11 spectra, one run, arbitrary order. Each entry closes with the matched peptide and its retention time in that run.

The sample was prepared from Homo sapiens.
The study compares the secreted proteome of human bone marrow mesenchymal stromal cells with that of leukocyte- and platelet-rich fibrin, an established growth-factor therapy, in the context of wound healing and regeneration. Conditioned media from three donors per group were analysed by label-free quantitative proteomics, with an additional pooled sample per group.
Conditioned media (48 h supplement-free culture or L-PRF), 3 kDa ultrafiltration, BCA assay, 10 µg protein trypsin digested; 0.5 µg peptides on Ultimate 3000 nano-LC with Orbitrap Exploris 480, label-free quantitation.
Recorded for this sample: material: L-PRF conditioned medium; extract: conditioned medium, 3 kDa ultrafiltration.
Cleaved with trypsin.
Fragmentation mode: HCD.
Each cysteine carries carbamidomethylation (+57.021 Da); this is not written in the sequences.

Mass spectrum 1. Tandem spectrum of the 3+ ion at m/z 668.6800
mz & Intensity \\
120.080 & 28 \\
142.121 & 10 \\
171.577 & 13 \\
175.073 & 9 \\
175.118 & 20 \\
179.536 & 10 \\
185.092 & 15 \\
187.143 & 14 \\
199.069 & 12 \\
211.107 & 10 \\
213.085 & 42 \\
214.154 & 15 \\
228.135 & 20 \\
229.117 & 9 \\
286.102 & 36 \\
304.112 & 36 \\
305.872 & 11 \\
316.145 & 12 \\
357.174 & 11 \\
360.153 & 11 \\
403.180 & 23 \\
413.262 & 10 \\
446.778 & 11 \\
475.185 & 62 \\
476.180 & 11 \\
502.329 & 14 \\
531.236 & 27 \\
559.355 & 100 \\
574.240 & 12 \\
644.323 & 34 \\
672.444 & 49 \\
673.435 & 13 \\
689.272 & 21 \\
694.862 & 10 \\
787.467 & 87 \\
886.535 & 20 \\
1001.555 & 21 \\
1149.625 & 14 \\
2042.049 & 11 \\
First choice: SSEVQIPDFDVDLGTILR
Estimated probability: 0.99
Also possible: none found
Marked peaks:
y1+ 175.118
y4+ 502.329
y5+ 559.355
y6+ 672.444
y7+ 787.467
y8+ 886.535
y9+ 1001.555
b2+ 175.073
b3+ 304.112
b4+ 403.180
b5+ 531.236
b6+ 644.323
b3-H2O+ 286.102
int. PD-CO 185.092
int. EV-H2O 211.107
int. PD 213.085
int. VQ 228.135
int. EV 229.117
int. EVQ 357.174
int. PDF 360.153
int. PDFDVD 689.272
immonium F 120.080
Retention time: 153.3 min

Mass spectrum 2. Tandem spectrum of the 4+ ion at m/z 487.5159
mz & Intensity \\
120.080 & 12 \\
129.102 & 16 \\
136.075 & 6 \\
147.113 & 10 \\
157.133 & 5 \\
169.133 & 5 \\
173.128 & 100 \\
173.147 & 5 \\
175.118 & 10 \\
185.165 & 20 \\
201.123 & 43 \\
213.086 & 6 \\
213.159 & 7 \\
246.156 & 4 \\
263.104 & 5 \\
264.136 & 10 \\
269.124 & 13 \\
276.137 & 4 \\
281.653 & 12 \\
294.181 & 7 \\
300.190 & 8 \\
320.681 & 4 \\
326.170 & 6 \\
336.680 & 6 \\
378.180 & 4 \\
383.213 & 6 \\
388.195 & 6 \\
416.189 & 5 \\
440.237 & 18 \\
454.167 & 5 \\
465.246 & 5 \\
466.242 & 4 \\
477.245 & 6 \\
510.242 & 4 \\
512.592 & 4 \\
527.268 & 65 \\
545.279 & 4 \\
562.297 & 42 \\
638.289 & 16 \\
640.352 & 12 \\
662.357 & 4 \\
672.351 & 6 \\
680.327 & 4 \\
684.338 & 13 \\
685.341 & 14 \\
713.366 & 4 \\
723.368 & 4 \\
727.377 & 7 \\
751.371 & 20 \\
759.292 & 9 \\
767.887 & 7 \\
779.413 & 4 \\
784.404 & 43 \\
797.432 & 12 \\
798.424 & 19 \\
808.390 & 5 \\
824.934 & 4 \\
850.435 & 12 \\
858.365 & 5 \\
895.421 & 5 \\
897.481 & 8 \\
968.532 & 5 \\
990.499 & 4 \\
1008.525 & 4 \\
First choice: SLVLGGDHSLAIGSISGHAR
Estimated probability: 0.99
Also possible: none found
Marked peaks:
y1+ 175.118
y2+ 246.156
y3+ 383.213
y4+ 440.237
y5+ 527.268
y5++ 264.136
y6+ 640.352
y6++ 320.681
y7+ 727.377
y8+ 784.404
y9+ 897.481
y10+ 968.532
y16++ 767.887
b2+ 201.123
b3+ 300.190
b8+ 779.413
y5-NH3+ 510.242
a2+ 173.128
int. LV-CO 185.165
int. LV 213.159
Retention time: 64.2 min

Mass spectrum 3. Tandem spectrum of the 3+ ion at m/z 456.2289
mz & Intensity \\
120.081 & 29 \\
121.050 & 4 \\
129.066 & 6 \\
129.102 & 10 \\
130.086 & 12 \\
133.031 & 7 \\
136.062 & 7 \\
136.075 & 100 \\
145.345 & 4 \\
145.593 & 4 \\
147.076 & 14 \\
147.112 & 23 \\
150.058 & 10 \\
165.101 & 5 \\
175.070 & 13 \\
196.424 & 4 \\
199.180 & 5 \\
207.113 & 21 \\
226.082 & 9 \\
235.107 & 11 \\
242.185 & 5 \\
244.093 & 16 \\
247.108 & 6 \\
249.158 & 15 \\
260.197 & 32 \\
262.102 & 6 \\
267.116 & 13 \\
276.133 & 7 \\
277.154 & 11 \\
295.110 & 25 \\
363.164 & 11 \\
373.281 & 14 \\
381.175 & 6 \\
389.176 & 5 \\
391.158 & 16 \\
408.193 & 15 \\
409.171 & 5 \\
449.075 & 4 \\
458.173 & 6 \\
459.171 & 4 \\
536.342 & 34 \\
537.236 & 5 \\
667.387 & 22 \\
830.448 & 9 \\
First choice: SSSFQYMYLLK
Estimated probability: 0.99
Also possible: none found
Marked peaks:
y1+ 147.112
y2+ 260.197
y3+ 373.281
y4+ 536.342
y5+ 667.387
y6+ 830.448
b2+ 175.070
b3+ 262.102
b4+ 409.171
b5+ 537.236
y1-H2O+ 129.102
y1-NH3+ 130.086
y2-H2O+ 242.185
b3-H2O+ 244.093
b4-H2O+ 391.158
a2+ 147.076
a4+ 381.175
int. SF-CO 207.113
int. SF 235.107
int. YL-CO 249.158
int. YM-CO 267.116
int. FQ 276.133
int. YL 277.154
int. YM 295.110
int. SFQ 363.164
int. MYL 408.193
int. YMY 458.173
immonium F 120.081
immonium Y 136.075
Retention time: 104.2 min

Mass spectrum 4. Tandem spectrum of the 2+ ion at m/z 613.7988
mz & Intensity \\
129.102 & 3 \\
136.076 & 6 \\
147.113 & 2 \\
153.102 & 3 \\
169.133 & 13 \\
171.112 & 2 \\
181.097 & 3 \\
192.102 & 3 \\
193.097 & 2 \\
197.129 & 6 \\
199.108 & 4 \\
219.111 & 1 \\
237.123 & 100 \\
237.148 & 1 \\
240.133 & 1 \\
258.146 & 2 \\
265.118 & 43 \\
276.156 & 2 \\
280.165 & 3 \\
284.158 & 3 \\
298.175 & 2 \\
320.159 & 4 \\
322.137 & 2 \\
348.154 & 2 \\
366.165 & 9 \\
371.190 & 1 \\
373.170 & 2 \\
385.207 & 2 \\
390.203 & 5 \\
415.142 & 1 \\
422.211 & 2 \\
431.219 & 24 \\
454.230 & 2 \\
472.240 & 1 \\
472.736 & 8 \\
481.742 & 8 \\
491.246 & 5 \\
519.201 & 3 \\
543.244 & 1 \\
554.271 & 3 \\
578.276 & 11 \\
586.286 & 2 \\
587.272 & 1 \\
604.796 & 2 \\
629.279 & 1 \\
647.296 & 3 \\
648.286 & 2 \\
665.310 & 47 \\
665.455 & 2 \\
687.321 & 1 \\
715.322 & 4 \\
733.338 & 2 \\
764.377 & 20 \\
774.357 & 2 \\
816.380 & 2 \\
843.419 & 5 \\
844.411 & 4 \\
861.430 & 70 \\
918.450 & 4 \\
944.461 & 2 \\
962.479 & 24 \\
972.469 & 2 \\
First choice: TYTPVSSTNEK
Estimated probability: 0.99
Also possible: none found
Marked peaks:
y1+ 147.113
y2+ 276.156
y4+ 491.246
y5+ 578.276
y6+ 665.310
y7+ 764.377
y8+ 861.430
y8++ 431.219
y9+ 962.479
y9++ 481.742
b2+ 265.118
b3+ 366.165
y1-H2O+ 129.102
y2-H2O+ 258.146
y3-NH3+ 373.170
y6-H2O+ 647.296
y6-NH3+ 648.286
y8-H2O+ 843.419
y8-NH3+ 844.411
y8-H2O++ 422.211
y9-H2O+ 944.461
y9-H2O++ 472.736
y10-H2O++ 554.271
b3-H2O+ 348.154
a2+ 237.123
p-H2O++ 604.796
int. PV-CO 169.133
int. TP-CO 171.112
int. TP-H2O 181.097
int. PV 197.129
int. TP 199.108
int. TPV-H2O 280.165
int. PVS 284.158
int. TPV 298.175
int. PVSS 371.190
int. TPVS 385.207
int. PVSST 472.240
int. PVSSTN 586.286
immonium Y 136.076
Retention time: 23.9 min

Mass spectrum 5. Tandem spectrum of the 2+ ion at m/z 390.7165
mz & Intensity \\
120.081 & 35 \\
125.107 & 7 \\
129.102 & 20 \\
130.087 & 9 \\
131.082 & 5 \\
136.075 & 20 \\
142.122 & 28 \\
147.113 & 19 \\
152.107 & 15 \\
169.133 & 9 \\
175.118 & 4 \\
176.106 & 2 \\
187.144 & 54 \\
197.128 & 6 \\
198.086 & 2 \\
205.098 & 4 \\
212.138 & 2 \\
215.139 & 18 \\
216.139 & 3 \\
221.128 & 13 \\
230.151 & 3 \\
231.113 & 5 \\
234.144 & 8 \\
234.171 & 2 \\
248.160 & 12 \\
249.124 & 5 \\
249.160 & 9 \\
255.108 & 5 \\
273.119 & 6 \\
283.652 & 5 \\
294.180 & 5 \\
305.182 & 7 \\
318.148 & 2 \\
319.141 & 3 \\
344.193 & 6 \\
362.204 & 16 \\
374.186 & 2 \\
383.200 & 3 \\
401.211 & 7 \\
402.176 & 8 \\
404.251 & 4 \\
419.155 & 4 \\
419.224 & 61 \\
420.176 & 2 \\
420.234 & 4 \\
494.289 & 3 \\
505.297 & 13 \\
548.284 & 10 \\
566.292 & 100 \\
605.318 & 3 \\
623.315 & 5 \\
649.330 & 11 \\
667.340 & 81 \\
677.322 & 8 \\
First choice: LTFQGSK
Estimated probability: 0.95
Also possible: none found
Marked peaks:
y1+ 147.113
y2+ 234.144
y4+ 419.224
y5+ 566.292
y5++ 283.652
y6+ 667.340
b2+ 215.139
b3+ 362.204
y1-H2O+ 129.102
y1-NH3+ 130.087
y4-H2O+ 401.211
y5-H2O+ 548.284
y6-H2O+ 649.330
b2-H2O+ 197.128
b3-H2O+ 344.193
a2+ 187.144
int. TF-CO 221.128
int. TF-H2O 231.113
int. TF 249.124
int. QGS-H2O 255.108
int. QGS 273.119
immonium F 120.081
Retention time: 29.6 min

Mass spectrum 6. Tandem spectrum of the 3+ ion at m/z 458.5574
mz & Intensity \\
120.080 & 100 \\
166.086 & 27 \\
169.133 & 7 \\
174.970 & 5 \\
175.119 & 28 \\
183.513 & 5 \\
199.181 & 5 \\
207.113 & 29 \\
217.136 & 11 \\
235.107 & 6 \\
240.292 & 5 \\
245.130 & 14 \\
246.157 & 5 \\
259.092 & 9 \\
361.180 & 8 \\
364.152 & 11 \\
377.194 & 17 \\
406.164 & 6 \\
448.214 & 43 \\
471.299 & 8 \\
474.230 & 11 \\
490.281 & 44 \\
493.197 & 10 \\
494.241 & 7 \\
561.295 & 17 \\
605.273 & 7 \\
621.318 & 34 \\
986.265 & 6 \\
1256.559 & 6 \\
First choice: SFEEFIMLMAR
Estimated probability: 0.99
Also possible: none found
Marked peaks:
y1+ 175.119
y2+ 246.157
y3+ 377.194
y4+ 490.281
y5+ 621.318
b2+ 235.107
b3+ 364.152
b4+ 493.197
a2+ 207.113
int. IM-CO 217.136
int. IM 245.130
int. EE 259.092
int. FEE 406.164
immonium F 120.080
Retention time: 152.5 min

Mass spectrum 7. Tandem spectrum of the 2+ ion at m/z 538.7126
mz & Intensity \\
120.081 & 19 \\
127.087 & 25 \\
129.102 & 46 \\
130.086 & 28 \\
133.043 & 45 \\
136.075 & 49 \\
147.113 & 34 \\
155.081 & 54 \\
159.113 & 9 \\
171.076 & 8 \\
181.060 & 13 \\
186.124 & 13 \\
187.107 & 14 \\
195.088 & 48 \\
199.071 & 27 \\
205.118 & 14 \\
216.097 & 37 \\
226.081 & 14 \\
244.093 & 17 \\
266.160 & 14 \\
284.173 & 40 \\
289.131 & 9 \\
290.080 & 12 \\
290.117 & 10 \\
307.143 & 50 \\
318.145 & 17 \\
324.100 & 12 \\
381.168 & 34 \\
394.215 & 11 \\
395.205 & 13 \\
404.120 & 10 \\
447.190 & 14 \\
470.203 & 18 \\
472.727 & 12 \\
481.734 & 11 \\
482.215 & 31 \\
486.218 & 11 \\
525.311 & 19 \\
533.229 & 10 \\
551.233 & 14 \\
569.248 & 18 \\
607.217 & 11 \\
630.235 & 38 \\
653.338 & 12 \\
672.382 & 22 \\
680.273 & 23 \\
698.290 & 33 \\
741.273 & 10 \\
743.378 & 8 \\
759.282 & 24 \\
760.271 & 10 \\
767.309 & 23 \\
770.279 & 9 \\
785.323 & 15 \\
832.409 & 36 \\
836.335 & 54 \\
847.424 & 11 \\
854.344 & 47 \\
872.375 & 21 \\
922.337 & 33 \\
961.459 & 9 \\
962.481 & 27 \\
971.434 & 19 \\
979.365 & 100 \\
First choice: PGYECYCK
Estimated probability: 0.99
Also possible: none found
Marked peaks:
y1+ 147.113
y2+ 307.143
y3+ 470.203
y4+ 630.235
y5+ 759.282
y6+ 922.337
y7+ 979.365
b2+ 155.081
b3+ 318.145
b4+ 447.190
b5+ 607.217
b6+ 770.279
y1-H2O+ 129.102
y1-NH3+ 130.086
y2-H2O+ 289.131
y2-NH3+ 290.117
y5-H2O+ 741.273
a2+ 127.087
immonium C(cam) 133.043
immonium Y 136.075
Retention time: 25.3 min

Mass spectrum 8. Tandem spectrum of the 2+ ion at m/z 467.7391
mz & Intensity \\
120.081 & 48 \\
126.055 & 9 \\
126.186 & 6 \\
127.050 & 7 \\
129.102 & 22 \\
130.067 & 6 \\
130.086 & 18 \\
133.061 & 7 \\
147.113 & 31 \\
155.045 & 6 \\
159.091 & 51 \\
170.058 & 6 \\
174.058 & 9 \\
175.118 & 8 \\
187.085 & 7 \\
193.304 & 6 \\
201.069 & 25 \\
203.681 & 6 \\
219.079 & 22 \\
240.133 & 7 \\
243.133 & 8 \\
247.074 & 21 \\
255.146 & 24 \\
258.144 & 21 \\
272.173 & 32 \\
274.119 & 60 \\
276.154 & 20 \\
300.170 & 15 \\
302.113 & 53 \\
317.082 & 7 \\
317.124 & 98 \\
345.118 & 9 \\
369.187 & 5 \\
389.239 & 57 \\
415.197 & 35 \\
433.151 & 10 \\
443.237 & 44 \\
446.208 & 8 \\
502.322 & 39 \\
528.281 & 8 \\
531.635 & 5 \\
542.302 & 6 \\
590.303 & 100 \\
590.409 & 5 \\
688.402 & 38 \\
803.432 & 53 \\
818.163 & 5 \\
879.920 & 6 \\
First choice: MDWILEK
Estimated probability: 0.99
Also possible: none found
Marked peaks:
y1+ 147.113
y2+ 276.154
y3+ 389.239
y4+ 502.322
y5+ 688.402
y6+ 803.432
b2+ 247.074
b3+ 433.151
y1-H2O+ 129.102
y1-NH3+ 130.086
y2-H2O+ 258.144
a2+ 219.079
int. DWI 415.197
int. DWIL 528.281
immonium W 159.091
Retention time: 81.6 min

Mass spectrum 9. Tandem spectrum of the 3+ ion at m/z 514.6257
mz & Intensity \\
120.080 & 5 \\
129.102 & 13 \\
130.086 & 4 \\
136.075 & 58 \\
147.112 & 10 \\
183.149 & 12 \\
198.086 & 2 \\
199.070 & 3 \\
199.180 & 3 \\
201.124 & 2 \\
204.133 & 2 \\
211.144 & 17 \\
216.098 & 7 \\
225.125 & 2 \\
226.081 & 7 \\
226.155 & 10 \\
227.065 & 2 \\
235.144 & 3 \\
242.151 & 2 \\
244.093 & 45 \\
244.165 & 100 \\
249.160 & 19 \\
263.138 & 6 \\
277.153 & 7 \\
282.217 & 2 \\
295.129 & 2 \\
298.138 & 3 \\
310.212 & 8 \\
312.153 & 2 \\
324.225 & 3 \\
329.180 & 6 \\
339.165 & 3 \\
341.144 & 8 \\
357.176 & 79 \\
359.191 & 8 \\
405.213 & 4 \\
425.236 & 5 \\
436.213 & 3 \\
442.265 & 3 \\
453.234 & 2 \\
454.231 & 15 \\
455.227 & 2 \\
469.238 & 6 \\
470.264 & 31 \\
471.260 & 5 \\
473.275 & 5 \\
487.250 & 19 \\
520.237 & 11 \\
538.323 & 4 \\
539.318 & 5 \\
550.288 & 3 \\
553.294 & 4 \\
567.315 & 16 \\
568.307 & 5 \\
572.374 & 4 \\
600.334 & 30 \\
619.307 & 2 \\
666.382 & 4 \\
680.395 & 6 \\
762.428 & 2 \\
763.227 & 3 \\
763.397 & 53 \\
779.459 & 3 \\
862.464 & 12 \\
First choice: NELIPLVYIQDPK
Estimated probability: 0.99
Also possible: none found
Marked peaks:
y1+ 147.112
y2+ 244.165
y3+ 359.191
y4+ 487.250
y5+ 600.334
y6+ 763.397
y7+ 862.464
b2+ 244.093
b3+ 357.176
b4+ 470.264
b5+ 567.315
b6+ 680.395
b7+ 779.459
y1-H2O+ 129.102
y1-NH3+ 130.086
y2-H2O+ 226.155
y4-H2O+ 469.238
b2-H2O+ 226.081
b2-NH3+ 227.065
b3-H2O+ 339.165
b4-NH3+ 453.234
b5-NH3+ 550.288
a2+ 216.098
a3+ 329.180
a4+ 442.265
a5+ 539.318
int. IP-CO 183.149
int. IP 211.144
int. VY-CO 235.144
int. IQ 242.151
int. YI-CO 249.160
int. VY 263.138
int. YI 277.153
int. PLV 310.212
int. LIP 324.225
int. QDP 341.144
int. YIQ 405.213
int. IQDP 454.231
int. PLVY 473.275
int. YIQD 520.237
immonium Y 136.075
Retention time: 120.7 min

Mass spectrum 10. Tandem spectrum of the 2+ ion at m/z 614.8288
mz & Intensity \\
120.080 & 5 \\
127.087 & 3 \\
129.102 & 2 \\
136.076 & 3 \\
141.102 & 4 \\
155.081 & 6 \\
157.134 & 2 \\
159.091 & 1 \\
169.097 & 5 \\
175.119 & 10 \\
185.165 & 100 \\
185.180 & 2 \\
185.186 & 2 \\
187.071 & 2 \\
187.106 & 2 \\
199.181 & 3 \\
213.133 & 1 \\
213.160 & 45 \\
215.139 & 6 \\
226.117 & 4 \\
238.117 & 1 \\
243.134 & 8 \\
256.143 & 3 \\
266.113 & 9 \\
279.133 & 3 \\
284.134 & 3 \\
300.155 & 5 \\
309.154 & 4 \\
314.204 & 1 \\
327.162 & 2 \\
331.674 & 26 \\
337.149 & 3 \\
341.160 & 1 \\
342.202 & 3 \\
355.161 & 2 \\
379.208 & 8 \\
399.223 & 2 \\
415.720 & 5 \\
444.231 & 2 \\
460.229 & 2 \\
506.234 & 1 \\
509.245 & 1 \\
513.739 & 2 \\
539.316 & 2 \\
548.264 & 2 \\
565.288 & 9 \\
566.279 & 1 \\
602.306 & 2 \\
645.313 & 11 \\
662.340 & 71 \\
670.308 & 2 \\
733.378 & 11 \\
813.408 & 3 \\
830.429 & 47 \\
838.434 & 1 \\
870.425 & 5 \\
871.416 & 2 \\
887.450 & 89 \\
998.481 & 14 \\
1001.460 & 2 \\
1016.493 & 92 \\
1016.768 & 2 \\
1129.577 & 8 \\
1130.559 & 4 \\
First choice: VLEGPAPWGFR
Estimated probability: 0.99
Also possible: none found
Marked peaks:
y1+ 175.119
y3+ 379.208
y4+ 565.288
y5+ 662.340
y5++ 331.674
y6+ 733.378
y7+ 830.429
y7++ 415.720
y8+ 887.450
y8++ 444.231
y9+ 1016.493
y10+ 1129.577
b2+ 213.160
b3+ 342.202
b4+ 399.223
y4-NH3+ 548.264
y5-NH3+ 645.313
y7-NH3+ 813.408
y8-NH3+ 870.425
y9-H2O+ 998.481
a2+ 185.165
a3+ 314.204
int. GP-CO 127.087
int. PA-CO 141.102
int. GP 155.081
int. PA 169.097
int. EG 187.071
int. LE-CO 215.139
int. GPA 226.117
int. LE 243.134
int. LEG 300.155
int. PWG 341.160
int. EGPA 355.161
immonium F 120.080
immonium W 159.091
Retention time: 91.5 min

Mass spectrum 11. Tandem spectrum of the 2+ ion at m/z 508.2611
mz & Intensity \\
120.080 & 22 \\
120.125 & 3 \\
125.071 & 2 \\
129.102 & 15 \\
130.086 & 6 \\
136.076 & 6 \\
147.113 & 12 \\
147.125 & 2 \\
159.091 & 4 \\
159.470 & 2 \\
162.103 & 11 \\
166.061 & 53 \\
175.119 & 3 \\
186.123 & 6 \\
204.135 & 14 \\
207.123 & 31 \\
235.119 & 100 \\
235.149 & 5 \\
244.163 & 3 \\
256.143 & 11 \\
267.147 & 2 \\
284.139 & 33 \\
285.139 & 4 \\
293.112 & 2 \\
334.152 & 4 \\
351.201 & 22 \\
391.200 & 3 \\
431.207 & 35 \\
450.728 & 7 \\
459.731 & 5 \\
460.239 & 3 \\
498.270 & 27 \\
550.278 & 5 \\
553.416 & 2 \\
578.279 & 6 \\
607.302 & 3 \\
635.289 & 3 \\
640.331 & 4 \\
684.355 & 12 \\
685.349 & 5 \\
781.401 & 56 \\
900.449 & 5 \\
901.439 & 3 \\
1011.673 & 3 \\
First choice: PHPWFFGK
Estimated probability: 0.99
Also possible: none found
Marked peaks:
y1+ 147.113
y2+ 204.135
y3+ 351.201
y4+ 498.270
y5+ 684.355
y6+ 781.401
y6++ 391.200
y7++ 459.731
b2+ 235.119
y1-H2O+ 129.102
y1-NH3+ 130.086
y2-H2O+ 186.123
y7-NH3+ 901.439
a2+ 207.123
int. PW-CO 256.143
int. PW 284.139
int. WF 334.152
int. PWF 431.207
int. PWFF 578.279
immonium F 120.080
immonium W 159.091
Retention time: 57.7 min